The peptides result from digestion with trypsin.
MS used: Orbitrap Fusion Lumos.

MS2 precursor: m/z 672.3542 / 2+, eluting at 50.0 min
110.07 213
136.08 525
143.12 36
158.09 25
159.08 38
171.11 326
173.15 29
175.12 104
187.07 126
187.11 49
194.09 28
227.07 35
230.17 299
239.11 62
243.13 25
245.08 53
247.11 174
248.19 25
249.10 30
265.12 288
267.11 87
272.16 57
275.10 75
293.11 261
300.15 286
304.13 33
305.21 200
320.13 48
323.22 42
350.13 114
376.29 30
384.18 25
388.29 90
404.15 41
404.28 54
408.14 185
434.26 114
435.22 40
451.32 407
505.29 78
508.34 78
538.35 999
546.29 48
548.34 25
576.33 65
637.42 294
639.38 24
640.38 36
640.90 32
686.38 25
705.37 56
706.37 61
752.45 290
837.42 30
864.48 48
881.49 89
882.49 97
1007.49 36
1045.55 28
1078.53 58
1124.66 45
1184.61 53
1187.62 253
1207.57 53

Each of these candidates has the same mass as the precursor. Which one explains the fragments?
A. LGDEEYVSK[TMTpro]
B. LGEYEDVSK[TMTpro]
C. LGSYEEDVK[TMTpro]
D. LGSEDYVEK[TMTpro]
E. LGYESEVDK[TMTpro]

Choose B, LGEYEDVSK[TMTpro].

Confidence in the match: 0.99
Ion assignments: 538.35 [y(2)], 136.08 [Imm-Y], 451.32 [y(1)], 171.11 [b(2)], 637.42 [y(3)], 752.45 [y(4)], 265.12 [internal EY-CO], 300.15 [b(3)], 293.11 [internal EY], 305.21 [cleaved tag], 408.14 [internal YED], 187.07 [internal GE], 350.13 [internal GEY], 882.49 [y(5) M+1], 881.49 [y(5)], 275.10 [internal EY-H2O], 272.16 [a(3)], 245.08 [internal ED], 187.11 [internal VS], 159.08 [internal GE-CO], 143.12 [a(2)], 227.07 [internal ED-H2O]